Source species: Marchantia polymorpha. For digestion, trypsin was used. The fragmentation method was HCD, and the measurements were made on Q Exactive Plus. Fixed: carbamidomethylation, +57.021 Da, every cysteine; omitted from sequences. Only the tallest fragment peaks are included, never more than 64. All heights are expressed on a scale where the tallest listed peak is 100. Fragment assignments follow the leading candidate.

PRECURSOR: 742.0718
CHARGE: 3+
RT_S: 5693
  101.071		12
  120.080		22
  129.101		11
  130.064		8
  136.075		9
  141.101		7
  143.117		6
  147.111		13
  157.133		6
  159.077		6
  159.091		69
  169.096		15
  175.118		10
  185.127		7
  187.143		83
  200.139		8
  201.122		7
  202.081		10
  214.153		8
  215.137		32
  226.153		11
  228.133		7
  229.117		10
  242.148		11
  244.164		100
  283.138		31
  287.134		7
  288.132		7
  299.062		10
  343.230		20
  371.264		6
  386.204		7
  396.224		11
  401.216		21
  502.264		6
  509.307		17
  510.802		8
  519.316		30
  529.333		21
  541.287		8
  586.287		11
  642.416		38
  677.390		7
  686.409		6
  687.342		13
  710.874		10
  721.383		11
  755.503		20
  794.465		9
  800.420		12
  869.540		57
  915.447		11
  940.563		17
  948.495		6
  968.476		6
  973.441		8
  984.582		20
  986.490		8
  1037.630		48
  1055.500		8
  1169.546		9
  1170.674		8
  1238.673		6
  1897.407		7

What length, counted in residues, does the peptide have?
Peptide length = 21 residues.

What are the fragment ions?
y1: 147.111
y2: 244.164
y3: 343.230
y5: 529.333
y6: 642.416
y7: 755.503
y8: 869.540
y9: 940.563
y10: 1037.630
y10++: 519.316
b2: 215.137
b3: 401.216
b4: 502.264
b6: 687.342
b7: 800.420
b8: 915.447
b9: 986.490
y1-H2O: 129.101
y2-H2O: 226.153
y10-NH3++: 510.802
b9-H2O: 968.476
b10-H2O: 1055.500
b11-H2O: 1169.546
a2: 187.143
int PA-CO: 141.101
int TG: 159.077
int PA: 169.096
int NI-CO: 200.139
int LS: 201.122
int SN: 202.081
int QL-CO: 214.153
int NI: 228.133
int LD: 229.117
int QL: 242.148
int NPA: 283.138
int TGQ: 287.134
int WT: 288.132
int PANI: 396.224
int PANIL: 509.307
immonium Q: 101.071
immonium W: 159.091

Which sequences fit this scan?
TLWTGQLDASNPANILSVVPK
Est. probability: 99%

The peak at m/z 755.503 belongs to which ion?
Assignment for m/z 755.503: y7, i.e. the last 7 residues (ILSVVPK), charge 1+.